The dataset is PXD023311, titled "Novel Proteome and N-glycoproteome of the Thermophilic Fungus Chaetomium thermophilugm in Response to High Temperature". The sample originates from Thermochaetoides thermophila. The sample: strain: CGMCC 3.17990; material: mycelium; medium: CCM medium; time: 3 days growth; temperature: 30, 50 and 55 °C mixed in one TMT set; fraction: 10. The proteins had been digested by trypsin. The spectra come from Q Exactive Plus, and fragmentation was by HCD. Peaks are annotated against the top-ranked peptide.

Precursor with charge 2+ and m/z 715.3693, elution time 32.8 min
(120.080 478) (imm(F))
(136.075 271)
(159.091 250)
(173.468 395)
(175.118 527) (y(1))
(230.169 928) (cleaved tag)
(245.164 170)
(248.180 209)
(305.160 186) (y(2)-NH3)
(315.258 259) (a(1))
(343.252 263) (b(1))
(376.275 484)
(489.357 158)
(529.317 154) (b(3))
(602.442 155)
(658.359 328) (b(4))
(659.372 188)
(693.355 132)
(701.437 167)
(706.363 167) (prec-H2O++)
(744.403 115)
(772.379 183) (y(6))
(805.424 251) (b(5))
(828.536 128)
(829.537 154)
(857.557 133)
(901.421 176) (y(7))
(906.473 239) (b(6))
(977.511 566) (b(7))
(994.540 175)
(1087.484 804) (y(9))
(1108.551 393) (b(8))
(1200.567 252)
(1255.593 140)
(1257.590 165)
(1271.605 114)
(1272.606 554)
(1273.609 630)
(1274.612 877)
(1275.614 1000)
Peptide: (tmt)-IGEQ(deam)FTAMFR
Certainty: confident, 99%
Calculated monoisotopic mass: 1428.7274 Da | Error: -2.4 ppm | Explained intensity: 46% | Cleavages seen: 8 of 9 | Precursor neutral mass: 1428.724 Da